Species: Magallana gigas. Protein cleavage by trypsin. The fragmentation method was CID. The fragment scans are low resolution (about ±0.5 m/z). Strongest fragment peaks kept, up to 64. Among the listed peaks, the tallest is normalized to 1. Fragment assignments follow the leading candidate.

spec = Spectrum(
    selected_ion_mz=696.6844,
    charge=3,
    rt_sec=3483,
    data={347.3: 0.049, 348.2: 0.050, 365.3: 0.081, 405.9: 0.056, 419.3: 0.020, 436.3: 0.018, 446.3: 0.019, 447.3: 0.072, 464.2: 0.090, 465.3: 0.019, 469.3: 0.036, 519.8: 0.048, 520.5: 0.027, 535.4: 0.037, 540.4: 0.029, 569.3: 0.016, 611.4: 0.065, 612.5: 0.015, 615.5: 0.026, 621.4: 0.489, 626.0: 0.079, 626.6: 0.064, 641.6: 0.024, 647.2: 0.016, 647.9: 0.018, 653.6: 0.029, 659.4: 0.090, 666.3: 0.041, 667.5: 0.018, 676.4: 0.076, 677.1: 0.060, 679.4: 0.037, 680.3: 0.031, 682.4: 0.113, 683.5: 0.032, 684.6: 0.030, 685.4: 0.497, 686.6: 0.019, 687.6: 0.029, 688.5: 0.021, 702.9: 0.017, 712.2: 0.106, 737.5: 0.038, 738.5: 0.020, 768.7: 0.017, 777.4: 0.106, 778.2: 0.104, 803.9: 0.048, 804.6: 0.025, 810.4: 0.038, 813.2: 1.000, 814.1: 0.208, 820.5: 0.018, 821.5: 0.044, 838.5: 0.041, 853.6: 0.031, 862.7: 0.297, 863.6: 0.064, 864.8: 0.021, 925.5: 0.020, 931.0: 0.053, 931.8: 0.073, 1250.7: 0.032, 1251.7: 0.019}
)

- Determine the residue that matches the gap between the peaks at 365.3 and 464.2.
  Gap of 98.9 observed, consistent with residue mass 99.1 for valine (V).

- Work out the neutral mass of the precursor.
  That works out to 2087.031 Da: (m/z − 1.00728) × 3.

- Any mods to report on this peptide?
  No modifications to list.

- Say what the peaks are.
  348.2 b3-NH3, 365.3 b3, 405.9 y7^2, 447.3 b4-NH3, 464.2 b4, 465.3 b4 13C, 519.8 y9^2, 535.4 b5, 540.4 y4, 611.4 y5, 612.5 y5 13C, 621.4 y17^3, 626.0 y11^2, 659.4 y18^3, 666.3 b6, 667.5 b6 13C, 676.4 y12^2, 682.4 y6, 683.5 y6 13C, 712.2 y13^2, 737.5 b7, 738.5 b7 13C, 777.4 y14^2, 813.2 y15^2, 821.5 b8-NH3, 838.5 b8, 862.7 y16^2, 925.5 y8, 931.0 y17^2, 1250.7 y11, 1251.7 y11 13C

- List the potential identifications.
  INHVAMATPDIDKAASMFR
Posterior probability: 0.99

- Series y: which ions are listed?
  y4, y5, y6, y7, y8, y9, y11, y12, y13, y14, y15, y16, y17 and y18.

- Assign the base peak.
  At m/z 813.2 the ion is y15^2, which denotes the last 15 residues (AMATPDIDKAASMFR), charge 2+.